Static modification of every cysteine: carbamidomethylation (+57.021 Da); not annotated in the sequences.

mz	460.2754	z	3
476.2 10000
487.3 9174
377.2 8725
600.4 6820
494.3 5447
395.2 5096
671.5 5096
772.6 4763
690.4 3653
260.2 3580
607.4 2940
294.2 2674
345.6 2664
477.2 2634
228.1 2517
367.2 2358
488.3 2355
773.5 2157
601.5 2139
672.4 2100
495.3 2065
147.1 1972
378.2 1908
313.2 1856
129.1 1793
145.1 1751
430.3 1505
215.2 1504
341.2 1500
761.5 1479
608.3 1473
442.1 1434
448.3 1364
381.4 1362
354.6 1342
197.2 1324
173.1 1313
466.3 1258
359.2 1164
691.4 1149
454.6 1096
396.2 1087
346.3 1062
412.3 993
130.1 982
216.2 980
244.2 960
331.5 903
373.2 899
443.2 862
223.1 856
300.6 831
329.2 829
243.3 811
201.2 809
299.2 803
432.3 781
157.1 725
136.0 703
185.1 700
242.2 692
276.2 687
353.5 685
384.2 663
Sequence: (+27.99)-HGATVLTALGGILK
Probability correct: 80%
Ions assigned: [(147.1, "y1"), (260.2, "y2"), (373.2, "y3"), (430.3, "y4"), (487.3, "y5"), (600.4, "y6"), (671.5, "y7"), (772.6, "y8"), (223.1, "b2"), (294.2, "b3"), (395.2, "b4"), (494.3, "b5"), (129.1, "y1-H2O"), (242.2, "y2-H2O"), (243.3, "y2-NH3"), (412.3, "y4-H2O"), (276.2, "b3-H2O"), (377.2, "b4-H2O"), (476.2, "b5-H2O"), (690.4, "b7-H2O"), (761.5, "b8-H2O"), (381.4, "b8-H2O²⁺"), (367.2, "a4"), (466.3, "a5 or b10-H2O²⁺"), (607.4, "b6 or y13²⁺"), (454.6, "precursor-H2O³⁺"), (378.2, "b4-H2O iso1"), (396.2, "b4 iso1"), (477.2, "b5-H2O iso1"), (488.3, "y5 iso1"), (495.3, "b5 iso1"), (601.5, "y6 iso1"), (672.4, "y7 iso1"), (691.4, "b7-H2O iso1"), (773.5, "y8 iso1")]

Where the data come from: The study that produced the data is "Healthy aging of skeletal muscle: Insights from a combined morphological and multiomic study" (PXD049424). Organism: Homo sapiens. Recorded for this sample: material: skeletal muscle biopsy; clinical group: healthy (no neuromuscular disorder); extract: whole tissue protein lysate, tryptic digest. The proteins had been digested by trypsin. Fragmentation: HCD; instrument: Orbitrap Fusion Lumos. The fragment scans are low resolution (about ±0.5 m/z).